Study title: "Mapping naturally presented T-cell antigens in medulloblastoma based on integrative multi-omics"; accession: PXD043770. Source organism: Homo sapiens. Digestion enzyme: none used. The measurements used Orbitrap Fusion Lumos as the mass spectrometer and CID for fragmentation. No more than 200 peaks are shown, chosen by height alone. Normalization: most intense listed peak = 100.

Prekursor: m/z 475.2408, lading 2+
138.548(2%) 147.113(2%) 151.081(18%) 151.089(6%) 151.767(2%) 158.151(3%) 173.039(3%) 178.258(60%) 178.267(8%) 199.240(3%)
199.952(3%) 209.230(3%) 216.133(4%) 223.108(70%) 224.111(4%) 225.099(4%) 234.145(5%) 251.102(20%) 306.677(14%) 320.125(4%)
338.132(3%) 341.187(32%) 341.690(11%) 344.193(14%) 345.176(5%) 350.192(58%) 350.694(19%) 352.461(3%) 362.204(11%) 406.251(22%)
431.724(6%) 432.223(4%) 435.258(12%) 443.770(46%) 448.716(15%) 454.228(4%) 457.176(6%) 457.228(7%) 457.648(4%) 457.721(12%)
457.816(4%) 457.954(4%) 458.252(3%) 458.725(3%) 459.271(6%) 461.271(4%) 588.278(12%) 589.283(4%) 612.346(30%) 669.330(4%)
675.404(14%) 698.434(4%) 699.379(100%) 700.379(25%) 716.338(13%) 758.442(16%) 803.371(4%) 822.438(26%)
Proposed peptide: SYSHIQSK (0.99)
Mods: none; Formula: C41H64N12O14; Theoretical neutral mass: 948.4665 Da; Mass error: +0.6 ppm; Backbone bonds with an ion: 6 of 7; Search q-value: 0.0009; Protein: Microtubule-associated protein 4 (MAP4, P27816); Residues: 1000-1007; Organism: Homo sapiens; Observed mass: 948.467 Da; Order not fixed by the main ion series: H4-I5
What each peak is:
y1 +K 147.113
y2 +S 234.145
y3 +Q 362.204
y5 +HI 612.346
y5^2+ 306.677
y6 +S 699.379
y6^2+ 350.192
y7^2+ +Y 431.724
b2 +SY 251.102
b3 +S 338.132
b5 +HI 588.278
b6 +Q 716.338
b7 +S 803.371
y2-H2O 216.133
y3-H2O 344.193
y3-NH3 345.176
y6-H2O^2+ 341.187
b3-H2O 320.125
a2 223.108
SH internal 225.099
a2 isotope 224.111
y6-H2O^2+ isotope 341.690
y6^2+ isotope 350.694
y7^2+ isotope 432.223
b5 isotope 589.283
y6 isotope 700.379